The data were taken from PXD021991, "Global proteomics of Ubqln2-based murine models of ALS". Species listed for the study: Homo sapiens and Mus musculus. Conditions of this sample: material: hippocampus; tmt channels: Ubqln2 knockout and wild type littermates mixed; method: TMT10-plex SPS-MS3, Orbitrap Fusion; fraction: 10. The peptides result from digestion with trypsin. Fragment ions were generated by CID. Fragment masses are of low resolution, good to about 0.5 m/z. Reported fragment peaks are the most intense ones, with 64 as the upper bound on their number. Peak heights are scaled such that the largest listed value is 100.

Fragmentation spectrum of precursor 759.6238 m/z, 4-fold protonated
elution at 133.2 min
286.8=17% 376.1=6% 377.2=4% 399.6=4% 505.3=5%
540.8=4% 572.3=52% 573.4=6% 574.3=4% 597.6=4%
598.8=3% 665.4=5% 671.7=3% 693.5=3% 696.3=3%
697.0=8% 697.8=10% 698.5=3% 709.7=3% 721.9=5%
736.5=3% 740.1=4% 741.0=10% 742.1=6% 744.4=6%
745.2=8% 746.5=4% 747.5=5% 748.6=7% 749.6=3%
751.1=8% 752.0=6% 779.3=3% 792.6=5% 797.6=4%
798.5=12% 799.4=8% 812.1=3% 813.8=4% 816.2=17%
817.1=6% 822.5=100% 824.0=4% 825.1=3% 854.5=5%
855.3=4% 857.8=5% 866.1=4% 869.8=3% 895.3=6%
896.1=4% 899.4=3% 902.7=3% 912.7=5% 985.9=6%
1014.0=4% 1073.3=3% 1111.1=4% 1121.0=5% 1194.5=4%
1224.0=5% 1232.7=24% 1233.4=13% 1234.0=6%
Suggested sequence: (+229.16)-DPC(+57.02)SYEVLQASDIM(+15.99)DGPDPGAPVK(+229.16), 90%
Elemental formula: C125[13C]8H209N29[15N]2O45S2
Error: -0.3 ppm
Bonds covered: 4 of 23
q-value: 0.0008
Precursor neutral mass: 3034.466 Da
Annotation:
m/z 286.8: y3²⁺
m/z 572.3: y3
m/z 573.4: y3 isotope
m/z 797.6: y6
m/z 822.5: y14²⁺
m/z 912.7: y7
m/z 1232.7: b21²⁺